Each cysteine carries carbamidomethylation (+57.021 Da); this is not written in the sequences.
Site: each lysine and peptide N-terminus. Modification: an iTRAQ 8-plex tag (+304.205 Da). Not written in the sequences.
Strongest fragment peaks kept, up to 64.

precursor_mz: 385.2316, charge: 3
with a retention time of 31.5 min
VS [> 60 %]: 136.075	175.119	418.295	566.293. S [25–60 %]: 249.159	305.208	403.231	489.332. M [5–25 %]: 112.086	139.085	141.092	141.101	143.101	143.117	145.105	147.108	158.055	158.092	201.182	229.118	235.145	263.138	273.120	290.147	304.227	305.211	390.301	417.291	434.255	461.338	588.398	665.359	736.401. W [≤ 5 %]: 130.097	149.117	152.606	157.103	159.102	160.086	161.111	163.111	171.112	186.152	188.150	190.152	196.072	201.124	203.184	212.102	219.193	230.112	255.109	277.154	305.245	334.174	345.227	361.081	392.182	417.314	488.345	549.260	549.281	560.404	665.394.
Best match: LAVYIDR 99%
Mods: only the fixed ones | Monoisotopic mass: 1152.6810 Da | Precursor error: -6.9 ppm | Cleavages seen: 6 of 6 | Source protein: Prelamin-A/C (Lmna, P48678) | Residues: 42-48 | Protein's organism: Mus musculus | Observed mass: 1152.673 Da | Order not fixed by the main ion series: none
Peak labels:
m/z 112.086: imm. R-NH3
m/z 136.075: imm. Y
m/z 143.117: int AV-CO
m/z 158.092: y1-NH3
m/z 171.112: int AV
m/z 175.119: y1
m/z 201.124: int ID-CO
m/z 229.118: int ID
m/z 235.145: int VY-CO
m/z 249.159: int YI-CO
m/z 263.138: int VY
m/z 273.120: y2-NH3
m/z 277.154: int YI
m/z 290.147: y2
m/z 305.211: whole tag
m/z 334.174: int AVY
m/z 390.301: a1
m/z 392.182: int YID
m/z 403.231: y3
m/z 418.295: b1
m/z 461.338: a2
m/z 489.332: b2
m/z 549.260: y4-NH3
m/z 560.404: a3
m/z 566.293: y4
m/z 588.398: b3
m/z 665.359: y5
m/z 736.401: y6

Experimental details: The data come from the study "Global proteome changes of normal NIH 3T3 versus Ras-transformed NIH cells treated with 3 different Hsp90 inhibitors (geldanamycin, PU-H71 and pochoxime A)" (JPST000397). organism=Mus musculus. Sample details: material: cultured fibroblast cells; time: 24 h treatment; medium: DMEM with 10% fetal bovine serum; mixed in run: normal NIH-3T3 and Ras-transformed NIH-3T3 cells treated with vehicle (DMSO), geldanamycin, PU-H71 or pochoxime A. Cleavage enzyme: trypsin. The peptides were measured on TripleTOF 5600.